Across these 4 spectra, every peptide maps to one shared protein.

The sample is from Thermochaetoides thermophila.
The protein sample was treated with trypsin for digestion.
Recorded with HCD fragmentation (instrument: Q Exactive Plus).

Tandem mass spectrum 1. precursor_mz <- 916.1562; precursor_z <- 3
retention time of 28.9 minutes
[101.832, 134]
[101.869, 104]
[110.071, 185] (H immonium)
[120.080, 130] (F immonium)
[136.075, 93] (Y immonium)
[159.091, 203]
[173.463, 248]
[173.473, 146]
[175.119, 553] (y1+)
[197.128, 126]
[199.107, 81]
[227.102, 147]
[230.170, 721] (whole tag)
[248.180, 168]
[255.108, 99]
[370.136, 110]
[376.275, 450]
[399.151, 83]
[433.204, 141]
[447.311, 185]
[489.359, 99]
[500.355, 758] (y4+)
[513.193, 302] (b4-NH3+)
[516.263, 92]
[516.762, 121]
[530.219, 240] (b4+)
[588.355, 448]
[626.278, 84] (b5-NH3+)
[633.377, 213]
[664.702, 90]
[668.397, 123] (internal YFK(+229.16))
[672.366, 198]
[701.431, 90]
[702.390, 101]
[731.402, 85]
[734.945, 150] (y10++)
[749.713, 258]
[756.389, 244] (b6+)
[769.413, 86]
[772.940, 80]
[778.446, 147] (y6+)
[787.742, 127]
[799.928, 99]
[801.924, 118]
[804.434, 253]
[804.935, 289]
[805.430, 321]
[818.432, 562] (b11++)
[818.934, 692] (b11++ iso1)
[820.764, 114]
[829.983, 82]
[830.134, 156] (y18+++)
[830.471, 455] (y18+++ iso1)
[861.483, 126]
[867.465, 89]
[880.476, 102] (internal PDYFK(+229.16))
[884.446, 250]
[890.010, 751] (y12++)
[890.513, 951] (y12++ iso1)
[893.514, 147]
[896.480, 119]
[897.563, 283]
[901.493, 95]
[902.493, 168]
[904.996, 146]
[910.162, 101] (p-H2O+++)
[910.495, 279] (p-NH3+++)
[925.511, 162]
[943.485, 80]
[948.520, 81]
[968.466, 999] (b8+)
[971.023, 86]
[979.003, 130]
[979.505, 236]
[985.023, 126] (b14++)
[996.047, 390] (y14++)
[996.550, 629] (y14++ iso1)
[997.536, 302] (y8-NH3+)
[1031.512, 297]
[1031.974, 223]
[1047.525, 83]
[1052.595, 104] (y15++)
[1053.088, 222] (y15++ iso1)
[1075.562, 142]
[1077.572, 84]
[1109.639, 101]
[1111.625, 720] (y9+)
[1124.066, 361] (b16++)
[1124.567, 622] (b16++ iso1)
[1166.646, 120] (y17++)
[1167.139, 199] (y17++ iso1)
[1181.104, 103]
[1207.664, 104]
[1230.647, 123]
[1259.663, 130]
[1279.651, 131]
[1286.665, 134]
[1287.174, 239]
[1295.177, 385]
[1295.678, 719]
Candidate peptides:
1. (+42.01)-TDRDILPDYFK(+229.16)PVHYDLVIR (very likely, 90%)

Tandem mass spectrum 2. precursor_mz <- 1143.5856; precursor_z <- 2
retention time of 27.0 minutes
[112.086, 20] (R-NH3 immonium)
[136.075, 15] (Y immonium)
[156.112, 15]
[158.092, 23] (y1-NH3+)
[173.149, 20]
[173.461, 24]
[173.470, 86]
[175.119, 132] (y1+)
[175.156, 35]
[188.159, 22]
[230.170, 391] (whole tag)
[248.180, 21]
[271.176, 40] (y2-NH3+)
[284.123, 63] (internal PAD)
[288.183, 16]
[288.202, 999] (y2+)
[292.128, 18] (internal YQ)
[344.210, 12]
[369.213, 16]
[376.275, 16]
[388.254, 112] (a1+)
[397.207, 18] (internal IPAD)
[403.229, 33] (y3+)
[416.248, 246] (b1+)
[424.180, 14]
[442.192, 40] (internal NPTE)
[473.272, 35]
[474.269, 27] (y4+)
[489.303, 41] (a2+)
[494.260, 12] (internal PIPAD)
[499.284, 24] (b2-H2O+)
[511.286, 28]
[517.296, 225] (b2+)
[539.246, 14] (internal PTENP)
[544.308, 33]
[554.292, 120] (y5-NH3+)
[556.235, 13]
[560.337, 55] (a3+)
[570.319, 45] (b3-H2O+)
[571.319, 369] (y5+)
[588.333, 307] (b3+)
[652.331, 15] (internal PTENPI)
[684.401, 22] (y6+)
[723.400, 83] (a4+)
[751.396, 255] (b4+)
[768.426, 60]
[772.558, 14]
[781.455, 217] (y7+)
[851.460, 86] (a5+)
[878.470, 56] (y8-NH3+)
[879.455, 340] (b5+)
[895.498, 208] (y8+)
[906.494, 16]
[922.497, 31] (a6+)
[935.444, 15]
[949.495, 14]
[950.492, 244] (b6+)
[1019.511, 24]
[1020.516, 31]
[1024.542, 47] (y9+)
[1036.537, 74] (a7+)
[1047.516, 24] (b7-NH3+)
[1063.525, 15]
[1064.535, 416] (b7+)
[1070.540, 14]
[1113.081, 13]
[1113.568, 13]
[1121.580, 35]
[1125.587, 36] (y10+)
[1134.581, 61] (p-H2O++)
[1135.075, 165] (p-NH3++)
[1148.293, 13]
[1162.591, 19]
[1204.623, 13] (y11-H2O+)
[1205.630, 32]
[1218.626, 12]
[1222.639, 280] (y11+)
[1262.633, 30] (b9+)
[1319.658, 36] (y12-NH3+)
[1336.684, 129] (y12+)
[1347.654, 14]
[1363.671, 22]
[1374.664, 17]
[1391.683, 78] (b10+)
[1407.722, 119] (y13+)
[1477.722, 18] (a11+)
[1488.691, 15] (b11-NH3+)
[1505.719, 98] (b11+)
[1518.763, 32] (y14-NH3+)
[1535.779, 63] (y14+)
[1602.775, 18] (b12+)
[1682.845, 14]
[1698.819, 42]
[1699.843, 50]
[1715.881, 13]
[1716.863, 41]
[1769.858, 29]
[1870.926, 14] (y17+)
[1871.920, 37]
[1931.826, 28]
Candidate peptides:
1. (+229.16)-WTAYQANPTENPIPADLR (near certain, 99%)

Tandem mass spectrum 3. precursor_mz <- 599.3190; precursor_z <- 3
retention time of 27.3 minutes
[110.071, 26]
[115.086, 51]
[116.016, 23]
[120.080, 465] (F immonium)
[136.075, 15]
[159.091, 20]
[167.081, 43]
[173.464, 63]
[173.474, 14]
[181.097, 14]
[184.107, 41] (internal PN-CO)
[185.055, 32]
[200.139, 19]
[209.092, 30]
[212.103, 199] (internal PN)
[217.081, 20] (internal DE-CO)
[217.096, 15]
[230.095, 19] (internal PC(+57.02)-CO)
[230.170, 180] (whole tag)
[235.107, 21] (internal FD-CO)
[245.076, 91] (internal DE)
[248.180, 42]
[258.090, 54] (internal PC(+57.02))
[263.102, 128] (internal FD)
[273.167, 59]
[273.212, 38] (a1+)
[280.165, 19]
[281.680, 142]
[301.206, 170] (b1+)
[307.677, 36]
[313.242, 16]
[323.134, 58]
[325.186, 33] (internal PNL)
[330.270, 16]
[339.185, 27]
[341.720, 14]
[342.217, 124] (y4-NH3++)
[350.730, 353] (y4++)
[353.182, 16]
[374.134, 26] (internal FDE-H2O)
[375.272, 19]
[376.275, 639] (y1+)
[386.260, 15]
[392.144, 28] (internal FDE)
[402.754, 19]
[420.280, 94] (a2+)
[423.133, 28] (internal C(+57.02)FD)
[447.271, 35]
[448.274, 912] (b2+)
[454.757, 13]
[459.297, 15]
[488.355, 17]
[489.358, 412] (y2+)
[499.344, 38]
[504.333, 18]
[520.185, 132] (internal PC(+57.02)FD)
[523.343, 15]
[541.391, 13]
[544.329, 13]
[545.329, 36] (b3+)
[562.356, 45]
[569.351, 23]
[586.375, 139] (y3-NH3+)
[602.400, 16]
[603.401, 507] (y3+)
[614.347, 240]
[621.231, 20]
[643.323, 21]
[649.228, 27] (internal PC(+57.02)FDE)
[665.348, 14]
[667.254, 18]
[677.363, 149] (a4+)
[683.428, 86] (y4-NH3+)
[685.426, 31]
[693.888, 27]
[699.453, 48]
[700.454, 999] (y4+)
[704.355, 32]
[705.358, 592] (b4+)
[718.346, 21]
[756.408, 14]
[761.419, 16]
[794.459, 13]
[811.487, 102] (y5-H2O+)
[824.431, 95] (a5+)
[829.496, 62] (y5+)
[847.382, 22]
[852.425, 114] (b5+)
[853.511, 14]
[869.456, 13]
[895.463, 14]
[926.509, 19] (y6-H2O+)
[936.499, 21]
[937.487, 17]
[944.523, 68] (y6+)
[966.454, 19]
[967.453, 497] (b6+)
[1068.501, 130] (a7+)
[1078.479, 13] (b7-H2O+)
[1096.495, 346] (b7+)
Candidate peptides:
1. (+229.16)-AFPC(+57.02)FDEPNLK(+229.16) (near certain, 99%)

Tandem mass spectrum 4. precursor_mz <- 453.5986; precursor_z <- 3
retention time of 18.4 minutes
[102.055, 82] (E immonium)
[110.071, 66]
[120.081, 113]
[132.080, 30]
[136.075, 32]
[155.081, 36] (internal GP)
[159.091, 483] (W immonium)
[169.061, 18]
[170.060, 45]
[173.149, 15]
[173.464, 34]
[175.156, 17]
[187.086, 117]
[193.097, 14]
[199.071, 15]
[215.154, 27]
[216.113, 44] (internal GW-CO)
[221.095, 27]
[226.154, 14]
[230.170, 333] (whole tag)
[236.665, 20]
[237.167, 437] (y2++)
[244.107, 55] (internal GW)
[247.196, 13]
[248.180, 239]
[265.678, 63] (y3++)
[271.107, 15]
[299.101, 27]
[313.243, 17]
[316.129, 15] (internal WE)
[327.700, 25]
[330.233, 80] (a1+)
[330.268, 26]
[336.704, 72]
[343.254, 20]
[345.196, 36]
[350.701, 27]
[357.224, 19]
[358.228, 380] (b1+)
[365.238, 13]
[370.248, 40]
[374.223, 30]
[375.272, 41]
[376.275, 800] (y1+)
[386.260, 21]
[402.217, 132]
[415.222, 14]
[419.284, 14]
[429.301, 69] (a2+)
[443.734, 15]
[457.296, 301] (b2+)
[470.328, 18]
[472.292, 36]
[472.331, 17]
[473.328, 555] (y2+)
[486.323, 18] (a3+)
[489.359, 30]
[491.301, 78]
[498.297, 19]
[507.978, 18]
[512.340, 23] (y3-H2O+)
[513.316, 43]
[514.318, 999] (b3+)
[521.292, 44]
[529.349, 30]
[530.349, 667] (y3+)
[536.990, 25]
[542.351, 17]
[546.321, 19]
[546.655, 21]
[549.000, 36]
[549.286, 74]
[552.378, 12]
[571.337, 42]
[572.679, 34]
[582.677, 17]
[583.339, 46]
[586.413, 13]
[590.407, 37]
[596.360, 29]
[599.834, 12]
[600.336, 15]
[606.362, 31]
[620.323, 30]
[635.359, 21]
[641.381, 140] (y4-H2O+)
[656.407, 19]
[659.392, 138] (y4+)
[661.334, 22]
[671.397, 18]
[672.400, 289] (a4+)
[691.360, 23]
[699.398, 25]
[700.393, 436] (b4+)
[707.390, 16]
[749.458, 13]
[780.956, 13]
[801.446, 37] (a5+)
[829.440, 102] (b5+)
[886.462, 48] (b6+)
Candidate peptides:
1. (+229.16)-QVGWEGPK(+229.16) (near certain, 99%)

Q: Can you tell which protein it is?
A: Aminopeptidase (CTHT_0020550, G0S3C8, Chaetomium thermophilum).

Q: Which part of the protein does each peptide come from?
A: TDRDILPDYFKPVHYDLVIR (2-21), AFPCFDEPNLK (150-160), QVGWEGPK (647-654), WTAYQANPTENPIPADLR (687-704).

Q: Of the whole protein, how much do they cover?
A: 57/884 residues (6%).